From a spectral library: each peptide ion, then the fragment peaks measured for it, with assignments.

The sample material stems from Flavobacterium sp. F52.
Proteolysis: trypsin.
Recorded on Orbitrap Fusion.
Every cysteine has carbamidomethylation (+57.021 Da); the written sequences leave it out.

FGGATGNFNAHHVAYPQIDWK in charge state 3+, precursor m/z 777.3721
(205.101, 79) = b2
(262.118, 218) = b3
(269.127, 42)
(305.159, 213) = a4
(333.157, 201) = b4
(333.192, 175) = y2
(416.191, 99) = b5-18
(434.202, 145) = b5
(454.228, 118) = internal PQID
(475.240, 61) = y7(2+)
(492.223, 47)
(553.765, 59)
(561.304, 66) = y4
(592.769, 43)
(606.768, 133)
(628.819, 181) = y10(2+)
(642.306, 103)
(642.797, 51)
(647.295, 46) = b13-17(2+)
(655.805, 136) = b13(2+)
(666.655, 182)
(690.337, 92) = y18(3+)
(691.324, 56) = b14(2+)
(697.355, 63) = y11(2+)
(697.847, 43)
(703.336, 124)
(704.663, 105)
(709.343, 425) = y19(3+)
(722.343, 133)
(722.700, 61)
(728.346, 160) = y20(3+)
(728.684, 352) = y20(3+)+i
(732.870, 117) = y12(2+)
(756.697, 45)
(760.344, 51)
(762.701, 43)
(766.027, 104)
(771.370, 320) = precursor-18(3+)
(771.699, 632) = precursor-17(3+)
(773.361, 100)
(779.364, 82)
(783.364, 71)
(786.412, 398) = y6
(789.886, 100) = y13(2+)
(790.388, 146) = y13(2+)+i
(833.381, 61)
(863.425, 103) = y14(2+)
(863.932, 155) = y14(2+)+i
(879.381, 70)
(897.432, 83)
(920.446, 231) = y15(2+)
(925.923, 59)
(948.956, 554) = y16(2+)
(949.458, 853) = y16(2+)+i
(976.973, 47)
(990.974, 152) = y17-17(2+)
(999.479, 1000) = b19(2+)
(1020.508, 99) = y8
(1034.995, 102) = y18(2+)
(1063.510, 449) = y19(2+)
(1084.031, 76)
(1092.020, 477) = y20(2+)
(1094.013, 58)
(1119.585, 46) = y9
Probability: 99%

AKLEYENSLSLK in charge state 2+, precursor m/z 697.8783
(285.223, 497) = a3
(313.218, 908) = b3
(351.236, 265)
(372.672, 313)
(374.171, 340)
(418.237, 265)
(424.700, 249) = b7(2+)
(427.186, 292)
(442.270, 335) = b4
(455.182, 378)
(472.216, 389)
(477.749, 362)
(485.231, 324)
(494.268, 259)
(494.763, 259)
(520.274, 254)
(522.175, 297)
(534.257, 627)
(543.271, 249)
(545.324, 340)
(549.768, 303)
(550.279, 254)
(556.788, 308)
(559.284, 286) = b10-18(2+)
(560.254, 292)
(560.767, 292)
(568.306, 292)
(577.322, 357)
(580.797, 259)
(605.301, 389)
(607.245, 497)
(608.288, 324)
(608.308, 324)
(619.830, 335)
(620.316, 449)
(632.288, 405)
(633.286, 508)
(640.815, 540)
(641.362, 432)
(644.791, 362)
(645.818, 243)
(646.350, 465)
(648.834, 281)
(648.862, 249)
(649.258, 313)
(654.850, 254)
(661.381, 983) = y6
(662.359, 259) = y11(2+)
(662.863, 487)
(680.831, 254)
(685.857, 270)
(689.339, 697)
(689.840, 1000)
(689.936, 357)
(690.421, 308)
(760.392, 616)
(791.100, 378)
(817.415, 281)
(826.595, 276)
(874.477, 249)
(935.435, 265) = b8
(1082.558, 405)
(1083.536, 303)
(1195.623, 546) = y10
Probability: 99%